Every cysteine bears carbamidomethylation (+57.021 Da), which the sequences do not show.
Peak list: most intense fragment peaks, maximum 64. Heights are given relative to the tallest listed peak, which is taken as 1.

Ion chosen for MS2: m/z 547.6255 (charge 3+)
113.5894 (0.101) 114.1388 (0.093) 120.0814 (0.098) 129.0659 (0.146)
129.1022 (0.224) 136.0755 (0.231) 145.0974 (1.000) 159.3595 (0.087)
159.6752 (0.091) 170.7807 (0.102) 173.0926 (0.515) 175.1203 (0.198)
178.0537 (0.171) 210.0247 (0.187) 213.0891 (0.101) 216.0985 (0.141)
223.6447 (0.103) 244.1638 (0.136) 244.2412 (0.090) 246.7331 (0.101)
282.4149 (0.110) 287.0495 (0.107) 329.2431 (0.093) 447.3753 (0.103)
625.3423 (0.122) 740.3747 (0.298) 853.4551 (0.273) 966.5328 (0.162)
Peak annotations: 145.0974 -> a2 | 173.0926 -> b2 | 740.3747 -> y6 | 853.4551 -> y7 | 175.1203 -> y1 | 966.5328 -> y8 | 216.0985 -> int. SQ | 625.3423 -> y5
Likeliest peptide: TASSSQLLLN[Deamidated]EHLAR [90%]
Modifications: deamidation on N10
Precursor mass error: +1.0 ppm
Share of listed intensity explained: 52%
Bonds covered: 6 of 14
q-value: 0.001
Stretches of unproven order: T1-A2, S3-L7, E11-A14

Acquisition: Species in the dataset: Leishmania tarentolae and Trypanosoma cruzi cruzi. Proteins precipitated in cold ammonium acetate/methanol, digested with trypsin, analysed by nanoLC-MS/MS on a Q Exactive Plus with EASY-nanoLC 1000, label-free. Proteins were cut into peptides with trypsin.